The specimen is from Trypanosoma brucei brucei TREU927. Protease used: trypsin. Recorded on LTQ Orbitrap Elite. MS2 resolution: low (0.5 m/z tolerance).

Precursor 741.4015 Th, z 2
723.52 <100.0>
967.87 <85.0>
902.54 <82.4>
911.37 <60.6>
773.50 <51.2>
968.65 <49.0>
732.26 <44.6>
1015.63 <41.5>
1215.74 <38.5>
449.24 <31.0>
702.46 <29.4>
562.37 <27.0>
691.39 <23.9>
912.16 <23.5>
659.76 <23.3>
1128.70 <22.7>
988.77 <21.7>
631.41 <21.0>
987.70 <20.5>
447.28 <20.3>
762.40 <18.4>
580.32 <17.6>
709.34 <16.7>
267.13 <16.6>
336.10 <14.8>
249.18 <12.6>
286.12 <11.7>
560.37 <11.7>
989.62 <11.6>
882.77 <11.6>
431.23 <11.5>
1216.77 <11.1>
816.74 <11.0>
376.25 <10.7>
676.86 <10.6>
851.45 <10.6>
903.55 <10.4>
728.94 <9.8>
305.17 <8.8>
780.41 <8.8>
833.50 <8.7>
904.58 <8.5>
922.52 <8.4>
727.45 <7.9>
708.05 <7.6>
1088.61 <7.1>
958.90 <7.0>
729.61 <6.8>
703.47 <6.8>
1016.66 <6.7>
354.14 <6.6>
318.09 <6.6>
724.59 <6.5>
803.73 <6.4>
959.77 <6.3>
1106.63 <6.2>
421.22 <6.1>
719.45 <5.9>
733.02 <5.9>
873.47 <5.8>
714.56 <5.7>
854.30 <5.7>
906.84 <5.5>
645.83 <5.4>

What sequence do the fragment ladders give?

The uncharged mass of the precursor at m/z 741.4015 (2+) is 1480.788 Da.

y ladder, read from the C-terminal end, beginning with water plus a proton (19.018):
y ion 305.17: +286.15 = a stretch that the mass alone does not identify
y ion 376.25: +71.08 = A
y ion 447.28: +71.03 = A
y ion 560.37: +113.09 = L/I
y ion 631.41: +71.04 = A
y ion 702.46: +71.05 = A
y ion 773.50: +71.04 = A
y ion 902.54: +129.04 = E
y ion 1015.63: +113.09 = L/I
y ion 1128.70: +113.07 = L/I
y ion 1215.74: +87.04 = S
Interval from the last y ion to the full peptide (MH+): 266.06 = possibly E + H (order not shown)

The b ions, taken from the N-terminus, build up from a proton (1.007):
b2 267.13: +266.12 = possibly E + H (order not shown)
b3 354.14: +87.01 = S
b5 580.32: +226.18 = possibly E + P, or L/I + L/I (order not shown)
b6 709.34: +129.02 = E
b7 780.41: +71.07 = A
b8 851.45: +71.04 = A
b9 922.52: +71.07 = A
b11 1106.63: +184.11 = possibly A + L/I, or P + S (order not shown)

These singly charged ions give only part of the sequence: [gap 266.12]SLLEAAALAA[gap 286.15]. Read L as L or I.

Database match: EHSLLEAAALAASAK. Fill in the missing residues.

The gap of 266.12 is EH, calculated 266.102.
The gap of 286.15 is SAK, calculated 286.164.
The whole peptide comes to 1480.789 Da, against 1480.788 measured.

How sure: very high, 99%
Peak assignments: 249.18 b2-H2O+, 267.13 b2+, 305.17 y3+, 336.10 b3-H2O+, 354.14 b3+, 376.25 y4+, 447.28 y5+, 449.24 b4-H2O+, 560.37 y6+, 562.37 b5-H2O+, 580.32 b5+, 631.41 y7+, 676.86 y14++, 691.39 b6-H2O+, 702.46 y8+, 703.47 y8+ isotope, 709.34 b6+, 732.26 prec-H2O++, 762.40 b7-H2O+, 773.50 y9+, 780.41 b7+, 833.50 b8-H2O+, 851.45 b8+, 902.54 y10+, 903.55 y10+ isotope, 922.52 b9+, 1015.63 y11+, 1016.66 y11+ isotope, 1088.61 b11-H2O+, 1106.63 b11+, 1128.70 y12+, 1215.74 y13+, 1216.77 y13+ isotope